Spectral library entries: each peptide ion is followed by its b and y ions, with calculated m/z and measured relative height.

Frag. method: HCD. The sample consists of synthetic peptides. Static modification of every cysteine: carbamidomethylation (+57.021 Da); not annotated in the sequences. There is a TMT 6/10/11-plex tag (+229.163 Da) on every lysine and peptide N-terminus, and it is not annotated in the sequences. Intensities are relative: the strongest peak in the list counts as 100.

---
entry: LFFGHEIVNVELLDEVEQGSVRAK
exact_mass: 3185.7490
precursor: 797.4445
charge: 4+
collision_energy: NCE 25
Mz: [416.239, 480.761, 537.303, 552.322, 586.837, 601.856, 643.858, 666.378, 693.393, 694.413, 723.891, 757.914, 780.433, 814.456, 836.975, 870.998, 901.497, 928.511, 951.031, 993.033, 1008.052, 1057.586, 1114.128]
I: [13, 80, 73, 13, 67, 13, 60, 20, 73, 20, 67, 60, 60, 47, 53, 20, 100, 7, 33, 7, 80, 47, 13]
label: ["b_5++", "b_6++", "b_7++", "y_8++", "b_8++", "y_9++", "b_9++", "y_10++", "b_10++", "b_4", "y_11++", "b_11++", "y_12++", "b_12++", "y_13++", "b_13++", "y_14++", "b_14++", "y_15++", "b_15++", "y_16++", "y_17++", "y_18++"]

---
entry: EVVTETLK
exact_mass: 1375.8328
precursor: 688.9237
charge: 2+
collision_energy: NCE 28
Mz: [359.213, 376.276, 458.281, 489.360, 557.350, 590.407, 658.397, 719.450, 787.440, 820.498, 888.488, 919.566, 1001.572, 1018.635]
I: [100, 76, 93, 29, 76, 48, 25, 27, 33, 62, 19, 38, 11, 27]
label: ["b_1", "y_1", "b_2", "y_2", "b_3", "y_3", "b_4", "y_4", "b_5", "y_5", "b_6", "y_6", "b_7", "y_7"]

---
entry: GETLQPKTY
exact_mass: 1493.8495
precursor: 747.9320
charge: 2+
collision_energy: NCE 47
Mz: [182.081, 287.192, 416.234, 517.282, 630.366, 640.387, 737.440, 758.425, 855.477, 865.498]
I: [2, 22, 72, 100, 53, 13, 47, 38, 3, 2]
label: ["y_1", "b_1", "b_2", "b_3", "b_4", "y_3", "y_4", "b_5", "b_6", "y_5"]

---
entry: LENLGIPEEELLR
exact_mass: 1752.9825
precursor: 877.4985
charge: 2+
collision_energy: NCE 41
Mz: [175.119, 288.203, 343.254, 401.287, 472.297, 530.330, 586.340, 659.372, 699.424, 756.445, 869.529, 885.468, 998.552, 1055.573, 1095.625, 1168.657, 1224.667, 1282.700, 1353.710, 1411.743]
I: [60, 8, 39, 22, 37, 22, 49, 22, 21, 100, 56, 44, 7, 24, 5, 11, 4, 18, 6, 14]
label: ["y_1", "y_2", "b_1", "y_3", "b_2", "y_4", "b_3", "y_5", "b_4", "b_5", "b_6", "y_7", "y_8", "y_9", "b_8", "y_10", "b_9", "y_11", "b_10", "y_12"]

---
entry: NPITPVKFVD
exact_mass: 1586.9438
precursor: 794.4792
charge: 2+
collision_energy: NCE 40
Mz: [344.213, 441.266, 554.350, 604.892, 655.398, 678.426, 727.960, 737.440, 836.508, 851.519, 933.561, 1034.608, 1147.692, 1244.745]
I: [100, 20, 25, 16, 28, 10, 3, 17, 3, 4, 36, 12, 2, 13]
label: ["b_1", "b_2", "b_3", "b_7++", "b_4", "b_8++", "b_9++", "y_4", "y_5", "b_6", "y_6", "y_7", "y_8", "y_9"]

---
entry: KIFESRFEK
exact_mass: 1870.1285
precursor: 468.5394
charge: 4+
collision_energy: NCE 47
Mz: [294.218, 350.760, 376.276, 407.257, 424.294, 448.264, 488.815, 505.318, 512.785, 532.331, 586.319, 587.428, 642.861, 652.387]
I: [50, 54, 100, 4, 39, 38, 42, 57, 4, 21, 8, 9, 6, 44]
label: ["b_1++", "b_2++", "y_1", "b_6+++", "b_3++", "y_5++", "b_4++", "y_2", "y_6++", "b_5++", "y_7++", "b_1", "y_8++", "y_3"]

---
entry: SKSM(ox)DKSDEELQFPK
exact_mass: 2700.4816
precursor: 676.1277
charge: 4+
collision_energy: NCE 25
Mz: [237.168, 310.702, 337.734, 374.731, 376.276, 473.328, 512.281, 528.295, 571.310, 614.324, 620.397, 652.018, 694.705, 743.727, 748.456, 791.939, 839.974, 861.540, 920.982, 977.524, 990.582, 1041.553, 1115.087, 1119.625]
I: [23, 9, 1, 1, 6, 84, 7, 35, 6, 15, 26, 30, 100, 86, 9, 2, 5, 3, 4, 6, 1, 13, 8, 6]
label: ["y_2++", "y_3++", "b_2++", "y_4++", "y_1", "y_2", "b_5++", "b_8+++", "b_9+++", "b_10+++", "y_3", "b_11+++", "b_12+++", "b_13+++", "y_4", "b_8++", "y_10++", "y_5", "b_10++", "b_11++", "y_6", "b_12++", "b_13++", "y_7"]

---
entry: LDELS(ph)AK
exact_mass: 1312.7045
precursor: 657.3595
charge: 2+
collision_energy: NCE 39
Mz: [343.254, 376.276, 447.313, 458.281, 587.324, 614.311, 700.408]
I: [34, 80, 38, 100, 48, 4, 17]
label: ["b_1", "y_1", "y_2", "b_2", "b_3", "y_3", "b_4"]

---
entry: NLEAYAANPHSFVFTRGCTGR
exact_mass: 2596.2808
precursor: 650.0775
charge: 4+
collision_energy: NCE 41
Mz: [175.119, 232.140, 236.119, 333.188, 344.213, 457.297, 475.567, 550.240, 586.340, 600.801, 644.317, 657.377, 712.846, 761.373, 818.394, 820.440, 853.913, 889.431, 891.477, 962.514, 1076.557, 1183.581]
I: [24, 6, 3, 4, 26, 28, 7, 13, 63, 19, 75, 100, 29, 43, 5, 42, 5, 4, 24, 7, 6, 4]
label: ["y_1", "y_2", "y_6+++", "y_3", "b_1", "b_2", "y_12+++", "y_5", "b_3", "y_10++", "y_11++", "b_4", "y_12++", "y_13++", "y_14++", "b_5", "y_15++", "y_16++", "b_6", "b_7", "b_8", "b_19++"]

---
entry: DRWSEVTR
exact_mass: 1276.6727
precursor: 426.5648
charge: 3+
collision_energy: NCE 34
Mz: [175.119, 251.153, 276.167, 344.192, 345.197, 375.235, 387.708, 452.230, 467.249, 501.298, 501.764, 504.278, 552.288, 591.310, 777.389, 903.452]
I: [76, 64, 28, 8, 36, 72, 8, 100, 68, 8, 52, 56, 44, 72, 28, 4]
label: ["y_1", "b_2++", "y_2", "b_3++", "b_1", "y_3", "b_4++", "b_5++", "y_7++", "b_2", "b_6++", "y_4", "b_7++", "y_5", "y_6", "b_5"]

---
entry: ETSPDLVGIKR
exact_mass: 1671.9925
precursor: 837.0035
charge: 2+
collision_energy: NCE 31
Mz: [175.119, 359.213, 457.821, 460.260, 532.377, 547.292, 563.861, 607.377, 657.901, 702.482, 749.948, 759.372, 801.551, 872.456, 914.635, 971.525, 1028.546, 1029.662, 1126.715, 1141.630, 1213.747, 1314.794, 1498.888]
I: [23, 35, 18, 18, 4, 33, 6, 4, 21, 16, 17, 73, 10, 12, 100, 14, 5, 3, 49, 7, 21, 43, 26]
label: ["y_1", "b_1", "y_6++", "b_2", "y_2", "b_3", "y_8++", "y_9++", "y_10++", "y_4", "b_10++", "b_5", "y_5", "b_6", "y_6", "b_7", "b_8", "y_7", "y_8", "b_9", "y_9", "y_10", "b_10"]

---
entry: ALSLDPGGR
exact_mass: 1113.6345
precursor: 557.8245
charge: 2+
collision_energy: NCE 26
Mz: [301.207, 386.215, 414.291, 501.323, 729.434]
I: [2, 100, 2, 1, 92]
label: ["b_1", "y_4", "b_2", "b_3", "b_5"]